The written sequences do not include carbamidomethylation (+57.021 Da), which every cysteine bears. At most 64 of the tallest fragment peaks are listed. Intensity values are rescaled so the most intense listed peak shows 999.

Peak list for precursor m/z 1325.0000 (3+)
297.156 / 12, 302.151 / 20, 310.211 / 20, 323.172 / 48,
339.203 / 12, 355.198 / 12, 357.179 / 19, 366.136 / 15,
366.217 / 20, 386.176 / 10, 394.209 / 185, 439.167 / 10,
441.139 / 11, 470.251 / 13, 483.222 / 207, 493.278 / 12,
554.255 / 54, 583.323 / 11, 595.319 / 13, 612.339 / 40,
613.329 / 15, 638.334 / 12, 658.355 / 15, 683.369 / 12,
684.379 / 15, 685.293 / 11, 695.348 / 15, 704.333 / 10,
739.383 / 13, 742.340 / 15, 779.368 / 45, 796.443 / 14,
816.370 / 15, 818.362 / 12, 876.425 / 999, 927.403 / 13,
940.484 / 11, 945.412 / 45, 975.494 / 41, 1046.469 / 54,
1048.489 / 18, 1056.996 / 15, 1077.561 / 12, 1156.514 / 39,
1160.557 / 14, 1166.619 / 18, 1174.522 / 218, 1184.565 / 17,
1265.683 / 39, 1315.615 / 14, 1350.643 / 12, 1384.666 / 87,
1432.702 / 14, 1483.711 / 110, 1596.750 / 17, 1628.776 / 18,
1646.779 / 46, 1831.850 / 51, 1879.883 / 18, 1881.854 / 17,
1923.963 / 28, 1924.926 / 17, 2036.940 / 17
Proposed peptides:
- KEEEQATETQPIVYGQPQLMLTAGPSVAVPPQAPFGY with an M+1 precursor, 90%
Modifications: none
Formula: C179H275N43O57S
Explained intensity: 80%
Cleavages seen: 14 of 36
Measured neutral mass: 3971.978 Da (M+1 peak)
Order not fixed by the main ion series: K1-T7, P11-I12, G15-Q16, P17-A28, P31-Q32, F35-Y37
Annotated peaks: 876.425 is y8, 1174.522 is b10, 483.222 is y4, 394.209 is PPQA internal, 1483.711 is b13, 1384.666 is b12, 554.255 is y5, 1046.469 is b9, 1831.850 is b16, 323.172 is PPQ internal, 1646.779 is b14, 945.412 is b8, 779.368 is y7, 975.494 is y9, 1156.514 is b10-H2O, 310.211 is PIV internal, 302.151 is PFG internal, 1628.776 is b14-H2O, 658.355 is PIVYGQ internal, 816.370 is b7, 927.403 is b8-H2O, 339.203 is QPI internal, 355.198 is PSVA internal, 297.156 is PQA internal, 583.323 is PQLML internal, 386.176 is y3

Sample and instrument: The sample was sourced from Homo sapiens. Sample details: strain: OVISE; material: cultured cells; genotype: ARID1A mutant with tet-inducible wild-type ARID1A; treatment: vehicle (DMSO); time: 96 h; medium: RPMI 1640 with 10% fetal calf serum. MS/MS fragmentation: HCD.